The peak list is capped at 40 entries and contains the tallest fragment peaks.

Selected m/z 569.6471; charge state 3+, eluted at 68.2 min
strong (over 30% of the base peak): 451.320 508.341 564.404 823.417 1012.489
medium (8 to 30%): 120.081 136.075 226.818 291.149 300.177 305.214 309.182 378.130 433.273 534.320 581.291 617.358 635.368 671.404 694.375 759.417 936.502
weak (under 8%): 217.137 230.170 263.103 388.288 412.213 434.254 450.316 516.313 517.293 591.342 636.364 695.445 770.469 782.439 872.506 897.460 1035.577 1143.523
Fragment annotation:
451.320	y1+
564.404	y2+
695.445	y3+
433.273	b1+
534.320	b2+
635.368	b3+
782.439	b4+
897.460	b5+
1012.489	b6+
1143.523	b7+
516.313	b2-H2O+
517.293	b2-NH3+
617.358	b3-H2O+
263.103	int FN[Deamidated]
378.130	int FN[Deamidated]D
120.081	immonium F
305.214	tag ion
Top hit: [TMTpro]-QTTFN[Deamidated]DMIK[TMTpro]
Assignment confidence: high, 99%
Mods: a TMTpro tag on the N-terminus, deamidation on N5 and a TMTpro tag on K9
Formula: C63[13C]14H125N13[15N]4O23S
Share of listed intensity explained: 53%
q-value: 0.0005
Measured neutral mass: 1705.919 Da
Order not fixed by the main ion series: none

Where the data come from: Digestion: trypsin. Instrument: Orbitrap Fusion Lumos.